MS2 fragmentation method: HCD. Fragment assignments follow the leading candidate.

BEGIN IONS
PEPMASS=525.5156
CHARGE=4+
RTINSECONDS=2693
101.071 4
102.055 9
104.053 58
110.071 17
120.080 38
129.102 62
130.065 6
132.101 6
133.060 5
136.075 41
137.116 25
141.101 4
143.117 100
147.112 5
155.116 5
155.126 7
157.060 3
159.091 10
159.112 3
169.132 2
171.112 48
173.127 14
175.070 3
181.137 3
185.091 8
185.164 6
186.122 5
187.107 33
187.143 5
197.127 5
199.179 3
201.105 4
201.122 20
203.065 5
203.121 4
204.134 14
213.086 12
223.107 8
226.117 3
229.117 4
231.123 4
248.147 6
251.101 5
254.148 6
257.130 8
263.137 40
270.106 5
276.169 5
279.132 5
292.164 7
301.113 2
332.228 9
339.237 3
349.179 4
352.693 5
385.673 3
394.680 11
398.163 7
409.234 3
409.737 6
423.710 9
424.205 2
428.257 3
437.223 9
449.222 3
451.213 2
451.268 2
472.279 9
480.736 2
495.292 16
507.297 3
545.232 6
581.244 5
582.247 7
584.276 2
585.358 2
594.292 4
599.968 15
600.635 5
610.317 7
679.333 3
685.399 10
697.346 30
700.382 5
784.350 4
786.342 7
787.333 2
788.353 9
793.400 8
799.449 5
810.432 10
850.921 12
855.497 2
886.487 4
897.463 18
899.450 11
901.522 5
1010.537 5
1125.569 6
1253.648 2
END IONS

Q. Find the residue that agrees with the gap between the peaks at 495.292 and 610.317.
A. The difference is 115.025, which corresponds to aspartate (D), residue mass 115.027.

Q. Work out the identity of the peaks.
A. y1 +K at 147.112; y2 +G at 204.134; y3 +K at 332.228; y4 +Y at 495.292; y4^2 at 248.147; y5 +D at 610.317; y6 +S at 697.346; y6^2 at 349.179; y7 +L at 810.432; y8 +S at 897.463; y9 +I at 1010.537; y10 +D at 1125.569; y14^2 at 793.400; y15^2 +D at 850.921; y16^2 +P at 899.450; y16^3 at 599.968; b2 +AV at 171.112; y1-18 at 129.102; y2-18 at 186.122; y2-17 at 187.107; y6-18 at 679.333; a2 at 143.117; int IS-28 at 173.127; int SD-28 at 175.070; int PD-28 at 185.091; int IS at 201.122; int SD at 203.065; int PD at 213.086; int DI at 229.117; int PDG at 270.106; int FK at 276.169; int YK at 292.164; int DGQ at 301.113; int PDGQ at 398.163; int PDGQF at 545.232; Q immonium at 101.071; M immonium at 104.053; F immonium at 120.080; Y immonium at 136.075

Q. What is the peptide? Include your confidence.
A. AVMPDGQFKDISLSDYKGK
Est. probability: 0.99

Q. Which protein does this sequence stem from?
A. Peroxiredoxin-1 (PRDX1, Q06830), residues 19 to 37.

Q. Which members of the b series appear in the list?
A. b2.

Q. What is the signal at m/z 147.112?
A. The peak at m/z 147.112 is the ion y1, which here means the last residue (K), charge 1+.

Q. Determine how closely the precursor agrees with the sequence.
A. The calculated m/z equals 525.5174; accordingly, the error equals -3.4 ppm.